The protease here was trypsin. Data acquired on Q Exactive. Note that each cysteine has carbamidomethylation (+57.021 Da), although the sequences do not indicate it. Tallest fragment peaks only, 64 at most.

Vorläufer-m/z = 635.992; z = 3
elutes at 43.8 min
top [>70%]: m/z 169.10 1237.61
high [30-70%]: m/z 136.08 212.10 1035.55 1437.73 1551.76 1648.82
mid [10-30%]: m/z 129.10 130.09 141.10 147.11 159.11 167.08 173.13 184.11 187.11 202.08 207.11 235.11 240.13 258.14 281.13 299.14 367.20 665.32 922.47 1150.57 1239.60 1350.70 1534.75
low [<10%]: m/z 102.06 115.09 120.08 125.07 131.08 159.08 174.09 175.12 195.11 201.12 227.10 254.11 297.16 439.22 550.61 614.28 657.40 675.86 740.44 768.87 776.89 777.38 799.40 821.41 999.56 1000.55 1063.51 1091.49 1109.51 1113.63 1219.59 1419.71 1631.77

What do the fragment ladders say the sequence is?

The precursor, m/z 635.992 with charge state 3+, has neutral mass 1904.954 Da.

y series, C-terminal residue first, counted from water plus a proton (19.018):
y1 147.11: +128.09 = K
y3 439.22: +292.11 = a gap that could be E + Y
y5 665.32: +226.10 = a gap that could be E + P
y6 821.41: +156.09 = R
y7 922.47: +101.06 = T
y8 1035.55: +113.08 = L/I
y9 1150.57: +115.02 = D
y10 1237.61: +87.04 = S
y11 1350.70: +113.09 = L/I
y12 1437.73: +87.03 = S
y13 1551.76: +114.03 = N
y14 1648.82: +97.06 = P
Between the last y ion and the whole peptide (MH+): 257.14 = a gap that could be E + K, or R + T

For the b series, read from the N-terminus and start from a proton (1.007):
b2 187.11: +186.10 = a gap that could be S + V
b3 258.14: +71.03 = A

Together the steps give {186.10}APNSLSDLTR{226.10}{292.11}K, with each open stretch written as its mass. Read L as L or I.

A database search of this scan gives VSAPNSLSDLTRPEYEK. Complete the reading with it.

VS weighs 186.100, for the gap of 186.10.
PE weighs 226.095, for the gap of 226.10.
YE weighs 292.106, for the gap of 292.11.
Total: 1904.948 Da calculated, 1904.954 Da from the precursor.

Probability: 99%
Assigned peaks:
102.06,immonium E
129.10,y(1)-H2O+
130.09,y(1)-NH3+
131.08,internal SA-CO
136.08,immonium Y
147.11,y(1)+
159.08,internal SA
159.11,a(2)+
169.10,b(2)-H2O+
173.13,internal SL-CO
174.09,internal NS-CO
184.11,internal PN-CO
187.11,b(2)+
201.12,internal SL
202.08,internal NS
212.10,internal PN
227.10,internal PE
240.13,b(3)-H2O+
258.14,b(3)+
281.13,internal PNS-H2O
299.14,internal PNS
439.22,y(3)+
614.28,internal PNSLSD
665.32,y(5)+
675.86,y(11)++
821.41,y(6)+
922.47,y(7)+
1035.55,y(8)+
1150.57,y(9)+
1219.59,y(10)-H2O+
1237.61,y(10)+
1350.70,y(11)+
1419.71,y(12)-H2O+
1437.73,y(12)+
1534.75,y(13)-NH3+
1551.76,y(13)+
1631.77,y(14)-NH3+
1648.82,y(14)+